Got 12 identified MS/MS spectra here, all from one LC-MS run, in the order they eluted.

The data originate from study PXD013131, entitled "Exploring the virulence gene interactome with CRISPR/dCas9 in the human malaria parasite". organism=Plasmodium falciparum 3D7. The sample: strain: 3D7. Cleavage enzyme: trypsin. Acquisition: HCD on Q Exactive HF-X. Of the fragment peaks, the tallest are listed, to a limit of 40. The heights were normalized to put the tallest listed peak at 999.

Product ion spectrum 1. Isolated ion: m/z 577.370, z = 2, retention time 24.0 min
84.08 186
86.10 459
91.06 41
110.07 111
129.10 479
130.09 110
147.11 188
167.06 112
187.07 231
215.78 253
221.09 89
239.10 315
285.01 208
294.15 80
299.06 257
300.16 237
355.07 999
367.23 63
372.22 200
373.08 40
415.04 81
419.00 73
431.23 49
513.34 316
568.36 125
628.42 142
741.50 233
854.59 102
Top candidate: EGLILKKPQK
ID confidence: 0.99
Elemental formula: C53H96N14O14
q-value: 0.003
Residues whose order the peaks leave open: E1-G2, P8-Q9
Matched peaks:
- immonium K-NH3, 84.08
- immonium L/I, 86.10
- y1-H2O, 129.10
- y1-NH3, 130.09
- y1, 147.11
- b2, 187.07
- b3, 300.16
- y3, 372.22
- prec-H2O²⁺, 568.36
- y5, 628.42
- y6, 741.50
- y7, 854.59

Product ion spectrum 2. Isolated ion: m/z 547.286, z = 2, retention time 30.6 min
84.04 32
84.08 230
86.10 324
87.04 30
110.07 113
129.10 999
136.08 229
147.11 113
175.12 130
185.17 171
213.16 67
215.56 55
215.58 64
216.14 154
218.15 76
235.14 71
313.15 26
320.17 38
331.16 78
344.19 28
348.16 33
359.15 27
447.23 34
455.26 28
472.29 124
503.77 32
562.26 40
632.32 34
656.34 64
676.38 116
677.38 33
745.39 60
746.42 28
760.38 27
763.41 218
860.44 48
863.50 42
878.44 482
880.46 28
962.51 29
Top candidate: SKDSGFPSIR
ID confidence: 0.99
Elemental formula: C47H76N14O16
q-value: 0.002
Residues whose order the peaks leave open: G5-F6, P7-I9
Matched peaks:
- immonium K-NH3, 84.08
- immonium L/I, 86.10
- y1, 175.12
- b2, 216.14
- b3-H2O, 313.15
- b3, 331.16
- y4-NH3, 455.26
- y4, 472.29
- y9²⁺, 503.77
- y6, 676.38
- y7-H2O, 745.39
- y7, 763.41
- y8, 878.44

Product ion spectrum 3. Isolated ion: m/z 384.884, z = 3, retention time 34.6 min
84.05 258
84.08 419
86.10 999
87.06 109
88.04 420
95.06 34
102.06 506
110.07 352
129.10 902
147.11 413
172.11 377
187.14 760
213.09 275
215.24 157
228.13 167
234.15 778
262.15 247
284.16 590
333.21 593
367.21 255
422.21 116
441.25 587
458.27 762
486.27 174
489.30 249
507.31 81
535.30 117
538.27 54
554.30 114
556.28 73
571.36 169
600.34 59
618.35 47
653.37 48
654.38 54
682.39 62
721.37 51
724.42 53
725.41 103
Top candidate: NLHGLEGVVSK
ID confidence: 0.99
Elemental formula: C50H85N15O16
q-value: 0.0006
Residues whose order the peaks leave open: N1-L2, H3-G4
Matched peaks:
- immonium E-H2O, 84.05
- immonium K-NH3, 84.08
- immonium L/I, 86.10
- a1, 87.06
- immonium E, 102.06
- immonium H, 110.07
- y1-H2O, 129.10
- y1, 147.11
- b2, 228.13
- y2, 234.15
- y3, 333.21
- b4, 422.21
- y5, 489.30
- a5, 507.31
- b5, 535.30
- y6-H2O, 600.34
- y6, 618.35
- b7, 721.37

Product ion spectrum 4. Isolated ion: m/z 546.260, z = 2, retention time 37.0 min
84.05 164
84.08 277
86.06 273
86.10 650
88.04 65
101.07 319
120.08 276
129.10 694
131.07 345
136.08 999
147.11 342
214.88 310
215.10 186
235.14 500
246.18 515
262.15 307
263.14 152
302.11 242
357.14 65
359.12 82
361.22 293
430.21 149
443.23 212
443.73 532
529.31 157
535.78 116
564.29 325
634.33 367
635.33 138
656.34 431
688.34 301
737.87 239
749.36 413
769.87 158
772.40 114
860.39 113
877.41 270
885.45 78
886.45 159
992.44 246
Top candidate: VDQDSWVSR
ID confidence: 0.99
Elemental formula: C46H70N14O17
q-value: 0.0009
Residues whose order the peaks leave open: S5-W6, S8-R9
Matched peaks:
- immonium Q-NH3, 84.05
- immonium D, 88.04
- immonium Q, 101.07
- b2, 215.10
- y2, 262.15
- int. DQD, 359.12
- y3, 361.22
- y7-H2O²⁺, 430.21
- y5, 634.33
- y6, 749.36
- y7-NH3, 860.39
- y7, 877.41
- y8, 992.44

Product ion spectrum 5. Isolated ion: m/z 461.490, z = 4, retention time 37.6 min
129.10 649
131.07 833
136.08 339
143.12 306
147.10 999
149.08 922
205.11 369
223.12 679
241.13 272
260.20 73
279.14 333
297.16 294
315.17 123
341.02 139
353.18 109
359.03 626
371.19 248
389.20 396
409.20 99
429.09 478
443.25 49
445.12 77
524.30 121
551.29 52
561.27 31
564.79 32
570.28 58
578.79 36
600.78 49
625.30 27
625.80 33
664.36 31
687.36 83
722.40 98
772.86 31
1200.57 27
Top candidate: KGISEKDFNHYYTLK
ID confidence: 0.90
Elemental formula: C85H127N21O25
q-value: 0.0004
Residues whose order the peaks leave open: K1-I3, S4-K6, D7-H10, Y12-T13, L14-K15
Matched peaks:
- immonium Y, 136.08
- y2, 260.20
- b7-NH3²⁺, 371.19
- y4, 524.30
- b10²⁺, 578.79
- y9²⁺, 600.78
- y5, 687.36
- y12²⁺, 772.86
- y9, 1200.57

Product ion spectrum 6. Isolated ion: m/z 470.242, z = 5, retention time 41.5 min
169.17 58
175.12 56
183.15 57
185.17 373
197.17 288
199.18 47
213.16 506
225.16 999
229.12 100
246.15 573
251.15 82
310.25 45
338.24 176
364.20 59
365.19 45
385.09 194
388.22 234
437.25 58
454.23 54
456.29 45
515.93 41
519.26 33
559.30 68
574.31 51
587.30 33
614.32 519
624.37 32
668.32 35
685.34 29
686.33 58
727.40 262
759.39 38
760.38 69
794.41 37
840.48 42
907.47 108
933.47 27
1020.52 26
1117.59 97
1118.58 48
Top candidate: IHNYSAVETSKPLFGEHYVR
ID confidence: 0.90
Elemental formula: C107H159N29O31
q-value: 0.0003
Residues whose order the peaks leave open: I1-H2, Y4-A6, V7-K11, G15-E16, Y18-V19
Matched peaks:
- y1, 175.12
- b2, 251.15
- b3, 365.19
- y3, 437.25
- y7²⁺, 454.23
- y9²⁺, 559.30
- y4, 574.31
- b6-H2O, 668.32
- y5-H2O, 685.34
- b6, 686.33
- y6, 760.38
- b14²⁺, 794.41
- y8, 1020.52
- y9, 1117.59

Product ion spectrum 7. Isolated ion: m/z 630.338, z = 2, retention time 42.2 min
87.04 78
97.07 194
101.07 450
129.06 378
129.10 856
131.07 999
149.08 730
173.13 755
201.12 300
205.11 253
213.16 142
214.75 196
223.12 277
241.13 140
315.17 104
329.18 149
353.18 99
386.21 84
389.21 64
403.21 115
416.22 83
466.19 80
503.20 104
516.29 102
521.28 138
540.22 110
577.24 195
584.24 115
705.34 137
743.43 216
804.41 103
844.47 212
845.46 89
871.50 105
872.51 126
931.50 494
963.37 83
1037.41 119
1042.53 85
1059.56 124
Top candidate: SLQSTINLNNR
ID confidence: 0.99
Elemental formula: C51H90N18O19
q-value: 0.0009
Residues whose order the peaks leave open: S1-L2, I6-N7, N9-R11
Matched peaks:
- immonium Q, 101.07
- a2, 173.13
- b2, 201.12
- b3, 329.18
- y3, 403.21
- b4, 416.22
- y4, 516.29
- y9-H2O²⁺, 521.28
- y6, 743.43
- y7, 844.47
- y8, 931.50
- y9-NH3, 1042.53
- y9, 1059.56

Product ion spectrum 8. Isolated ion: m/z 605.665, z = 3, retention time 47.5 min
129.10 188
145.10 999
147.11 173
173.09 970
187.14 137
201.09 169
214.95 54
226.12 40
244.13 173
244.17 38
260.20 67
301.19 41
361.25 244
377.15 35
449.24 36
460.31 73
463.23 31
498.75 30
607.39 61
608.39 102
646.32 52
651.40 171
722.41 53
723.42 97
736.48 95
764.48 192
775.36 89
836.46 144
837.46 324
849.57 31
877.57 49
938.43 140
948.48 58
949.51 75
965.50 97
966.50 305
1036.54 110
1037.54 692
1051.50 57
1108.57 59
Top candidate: IRNGPLIIYENDNGVK
ID confidence: 0.90
Elemental formula: C80H131N23O25
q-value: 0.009
Residues whose order the peaks leave open: I1-L6, N11-V15
Matched peaks:
- y1-H2O, 129.10
- y1, 147.11
- y6, 646.32
- b6, 651.40
- a7, 736.48
- b7, 764.48
- y7, 775.36
- a8, 849.57
- b8, 877.57
- y8, 938.43
- y9, 1051.50

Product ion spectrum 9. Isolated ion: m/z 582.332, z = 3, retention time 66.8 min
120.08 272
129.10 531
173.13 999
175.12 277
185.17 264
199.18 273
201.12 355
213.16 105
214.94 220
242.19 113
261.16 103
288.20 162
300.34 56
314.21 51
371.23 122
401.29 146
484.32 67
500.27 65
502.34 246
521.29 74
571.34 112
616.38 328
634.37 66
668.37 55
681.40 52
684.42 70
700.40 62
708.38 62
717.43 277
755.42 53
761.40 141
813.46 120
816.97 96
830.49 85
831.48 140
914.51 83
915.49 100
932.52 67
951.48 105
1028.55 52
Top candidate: SILKEIETNTNTLIR
ID confidence: 0.99
Elemental formula: C75H133N21O26
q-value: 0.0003
Residues whose order the peaks leave open: S1-I2, K4-E5
Matched peaks:
- a2, 173.13
- y1, 175.12
- b2, 201.12
- int. LK, 242.19
- y2, 288.20
- b3, 314.21
- int. LKE, 371.23
- y3, 401.29
- y4-H2O, 484.32
- int. KEIE, 500.27
- y4, 502.34
- b5, 571.34
- y5, 616.38
- b6, 684.42
- y6-NH3, 700.40
- y6, 717.43
- b7, 813.46
- y7, 831.48
- b8, 914.51
- y8-NH3, 915.49
- y8, 932.52
- b9, 1028.55

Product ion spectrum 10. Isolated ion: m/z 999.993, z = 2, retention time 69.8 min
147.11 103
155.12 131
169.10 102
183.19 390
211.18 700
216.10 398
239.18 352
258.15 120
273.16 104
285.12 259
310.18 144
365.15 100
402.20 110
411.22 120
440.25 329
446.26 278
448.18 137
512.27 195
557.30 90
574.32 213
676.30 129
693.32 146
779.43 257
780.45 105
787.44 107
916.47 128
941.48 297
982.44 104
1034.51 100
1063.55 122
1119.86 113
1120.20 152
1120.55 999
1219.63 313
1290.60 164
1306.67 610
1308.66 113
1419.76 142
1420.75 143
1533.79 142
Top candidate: NTSYNLSVGFENVQGLEK
ID confidence: 0.99
Elemental formula: C87H135N23O31
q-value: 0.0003
Residues whose order the peaks leave open: N1-T2, S3-Y4, N12-V13, G15-E17
Matched peaks:
- y1, 147.11
- b2, 216.10
- y2-H2O, 258.15
- b3-H2O, 285.12
- int. SYN, 365.15
- y4, 446.26
- b4-H2O, 448.18
- y5-NH3, 557.30
- y5, 574.32
- b6-NH3, 676.30
- b6, 693.32
- y7, 787.44
- y8, 916.47
- y9, 1063.55
- y10, 1120.55
- y11, 1219.63
- y12, 1306.67
- y13, 1419.76
- y13 isotope, 1420.75
- y14, 1533.79

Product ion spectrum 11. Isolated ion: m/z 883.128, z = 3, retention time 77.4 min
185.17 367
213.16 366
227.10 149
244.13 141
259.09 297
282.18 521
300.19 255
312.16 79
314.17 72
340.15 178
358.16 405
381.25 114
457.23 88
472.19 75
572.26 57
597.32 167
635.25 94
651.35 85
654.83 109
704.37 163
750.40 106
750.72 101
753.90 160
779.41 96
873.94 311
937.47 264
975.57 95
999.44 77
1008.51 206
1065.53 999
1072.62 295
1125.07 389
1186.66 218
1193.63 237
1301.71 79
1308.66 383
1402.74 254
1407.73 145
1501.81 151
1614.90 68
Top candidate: LVSVPEMNYLVTDNPPKGELYLR
ID confidence: 0.99
Elemental formula: C120H191N29O36S
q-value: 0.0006
Residues whose order the peaks leave open: L1-V2, P5-Y9, P16-R23
Matched peaks:
- a2, 185.17
- b2, 213.16
- b3-H2O, 282.18
- b3, 300.19
- b4-H2O, 381.25
- int. PEMN, 472.19
- int. PEMNY, 635.25
- y11²⁺, 651.35
- y8, 975.57
- y9, 1072.62
- y19²⁺, 1125.07
- y10, 1186.66
- y12, 1402.74
- y13, 1501.81
- y14, 1614.90

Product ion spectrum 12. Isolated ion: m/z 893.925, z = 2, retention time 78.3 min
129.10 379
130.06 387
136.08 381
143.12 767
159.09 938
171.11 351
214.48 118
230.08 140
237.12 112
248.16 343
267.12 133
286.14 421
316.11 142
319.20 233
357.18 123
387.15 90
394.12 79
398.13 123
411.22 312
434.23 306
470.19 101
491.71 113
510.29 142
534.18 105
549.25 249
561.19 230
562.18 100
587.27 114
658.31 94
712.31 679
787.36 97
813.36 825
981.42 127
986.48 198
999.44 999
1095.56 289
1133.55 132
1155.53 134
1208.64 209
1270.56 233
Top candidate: EGDNYIDEDLLVYTK
ID confidence: 0.90
Elemental formula: C79H119N17O30
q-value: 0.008
Residues whose order the peaks leave open: E1-Y5, D7-L11, T14-K15
Matched peaks:
- y1-H2O, 129.10
- immonium Y, 136.08
- y2, 248.16
- b4-H2O, 398.13
- y3, 411.22
- y4, 510.29
- b5-H2O, 561.19
- y9, 1095.56
- y10, 1208.64